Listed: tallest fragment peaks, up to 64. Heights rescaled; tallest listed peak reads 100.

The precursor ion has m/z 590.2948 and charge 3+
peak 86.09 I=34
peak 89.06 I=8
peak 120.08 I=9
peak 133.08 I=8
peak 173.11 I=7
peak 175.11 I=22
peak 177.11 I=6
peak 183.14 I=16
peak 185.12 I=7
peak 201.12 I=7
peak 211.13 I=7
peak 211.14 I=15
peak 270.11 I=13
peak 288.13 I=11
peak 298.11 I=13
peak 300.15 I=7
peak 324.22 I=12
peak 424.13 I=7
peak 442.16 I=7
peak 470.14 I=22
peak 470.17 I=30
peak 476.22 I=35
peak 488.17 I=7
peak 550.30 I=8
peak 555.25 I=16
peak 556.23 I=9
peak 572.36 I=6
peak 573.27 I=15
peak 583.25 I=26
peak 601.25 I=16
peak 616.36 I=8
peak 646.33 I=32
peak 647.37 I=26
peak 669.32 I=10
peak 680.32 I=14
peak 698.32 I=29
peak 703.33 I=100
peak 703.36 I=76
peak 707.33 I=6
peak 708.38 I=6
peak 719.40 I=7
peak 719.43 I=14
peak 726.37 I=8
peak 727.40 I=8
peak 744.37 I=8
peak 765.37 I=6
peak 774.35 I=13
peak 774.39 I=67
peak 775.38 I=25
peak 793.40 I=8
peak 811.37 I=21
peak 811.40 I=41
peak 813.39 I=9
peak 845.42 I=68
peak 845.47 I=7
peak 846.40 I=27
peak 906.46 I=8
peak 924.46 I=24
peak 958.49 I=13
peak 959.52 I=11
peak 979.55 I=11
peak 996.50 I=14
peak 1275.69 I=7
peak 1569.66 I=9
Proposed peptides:
* EWGDIPIIAAGGIWDR (0.99)
Chemical formula: C82H121N21O23 | Precursor mass error: -18.0 ppm | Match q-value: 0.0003 | Source protein: 2-nitropropane dioxygenase (AA973_02810, A0A1A9HAH7) | Taxon: Helicobacter pylori
Identified fragments:
peak 86.09 I=34 "imm L/I"
peak 89.06 I=8 "?"
peak 120.08 I=9 "?"
peak 133.08 I=8 "?"
peak 173.11 I=7 "?"
peak 175.11 I=22 "?"
peak 177.11 I=6 "?"
peak 183.14 I=16 "?"
peak 185.12 I=7 "?"
peak 201.12 I=7 "?"
peak 211.13 I=7 "?"
peak 211.14 I=15 "?"
peak 270.11 I=13 "?"
peak 288.13 I=11 "a2"
peak 298.11 I=13 "b2-H2O"
peak 300.15 I=7 "?"
peak 324.22 I=12 "?"
peak 424.13 I=7 "?"
peak 442.16 I=7 "?"
peak 470.14 I=22 "?"
peak 470.17 I=30 "b4-H2O"
peak 476.22 I=35 "y3"
peak 488.17 I=7 "b4"
peak 550.30 I=8 "?"
peak 555.25 I=16 "?"
peak 556.23 I=9 "?"
peak 572.36 I=6 "?"
peak 573.27 I=15 "?"
peak 583.25 I=26 "b5-H2O"
peak 601.25 I=16 "b5"
peak 616.36 I=8 "?"
peak 646.33 I=32 "y5"
peak 647.37 I=26 "?"
peak 669.32 I=10 "?"
peak 680.32 I=14 "b6-H2O"
peak 698.32 I=29 "b6"
peak 703.33 I=100 "?"
peak 703.36 I=76 "y6"
peak 707.33 I=6 "?"
peak 708.38 I=6 "?"
peak 719.40 I=7 "?"
peak 719.43 I=14 "?"
peak 726.37 I=8 "?"
peak 727.40 I=8 "y14 2+"
peak 744.37 I=8 "?"
peak 765.37 I=6 "?"
peak 774.35 I=13 "?"
peak 774.39 I=67 "y7"
peak 775.38 I=25 "?"
peak 793.40 I=8 "b7-H2O"
peak 811.37 I=21 "?"
peak 811.40 I=41 "b7"
peak 813.39 I=9 "?"
peak 845.42 I=68 "y8"
peak 845.47 I=7 "?"
peak 846.40 I=27 "?"
peak 906.46 I=8 "b8-H2O"
peak 924.46 I=24 "b8"
peak 958.49 I=13 "y9"
peak 959.52 I=11 "?"
peak 979.55 I=11 "?"
peak 996.50 I=14 "?"
peak 1275.69 I=7 "b13-H2O"
peak 1569.66 I=9 "?"

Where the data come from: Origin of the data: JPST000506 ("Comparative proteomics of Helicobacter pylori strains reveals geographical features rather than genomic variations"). The sample: organism: Helicobacter pylori. Protease for the digest: trypsin.